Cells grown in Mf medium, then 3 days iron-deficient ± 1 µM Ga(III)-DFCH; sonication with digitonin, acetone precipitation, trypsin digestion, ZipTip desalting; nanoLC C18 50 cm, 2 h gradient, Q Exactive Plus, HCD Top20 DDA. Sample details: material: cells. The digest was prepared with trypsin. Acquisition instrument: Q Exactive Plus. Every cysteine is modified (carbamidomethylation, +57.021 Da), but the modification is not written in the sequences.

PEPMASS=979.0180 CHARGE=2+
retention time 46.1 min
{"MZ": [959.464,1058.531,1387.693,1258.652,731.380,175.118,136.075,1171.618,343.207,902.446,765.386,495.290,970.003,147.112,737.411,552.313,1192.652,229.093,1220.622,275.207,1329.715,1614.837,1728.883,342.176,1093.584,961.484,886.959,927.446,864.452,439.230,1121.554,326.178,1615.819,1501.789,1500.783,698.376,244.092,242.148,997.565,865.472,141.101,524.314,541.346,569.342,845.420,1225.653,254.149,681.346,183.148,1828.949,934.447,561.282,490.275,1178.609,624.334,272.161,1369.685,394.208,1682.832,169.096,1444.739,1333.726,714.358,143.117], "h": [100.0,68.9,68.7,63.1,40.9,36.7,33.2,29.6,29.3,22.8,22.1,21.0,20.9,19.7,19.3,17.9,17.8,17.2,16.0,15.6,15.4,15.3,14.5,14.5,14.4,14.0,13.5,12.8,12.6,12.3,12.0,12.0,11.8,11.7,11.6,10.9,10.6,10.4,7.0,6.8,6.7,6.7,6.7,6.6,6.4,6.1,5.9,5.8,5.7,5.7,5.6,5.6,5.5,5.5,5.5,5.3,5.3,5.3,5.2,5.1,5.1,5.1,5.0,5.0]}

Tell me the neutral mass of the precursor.
The expression (m/z − 1.00728) × 2 evaluates to 1956.021 Da.

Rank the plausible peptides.
LASELNHVQEVLEGYKK (90%)

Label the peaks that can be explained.
* 136.075 = Y immonium
* 147.112 = y_1
* 254.149 = b_3-H2O
* 272.161 = b_3
* 275.207 = y_2
* 495.290 = y_4
* 561.282 = b_10²⁺
* 624.334 = y_5
* 737.411 = y_6
* 765.386 = b_7
* 864.452 = b_8
* 886.959 = y_15²⁺
* 1093.584 = y_9
* 1121.554 = b_10
* 1192.652 = y_10
* 1220.622 = b_11
* 1329.715 = y_11
* 1444.739 = b_13-H2O
* 1682.832 = b_15
Another precursor seems to contribute: KVNNLESLVGGNPGSFPAR (2+, m/z 978.52): y_1 175.118, y_3 343.207, y_4 490.275, b_5 569.342, b_6 698.376, y_7 731.380, y_8 845.420, y_9 902.446, y_10 959.464, b_9 997.565, y_11 1058.531, y_12 1171.618, b_12 1225.653, y_13 1258.652, y_14 1387.693, y_15 1500.783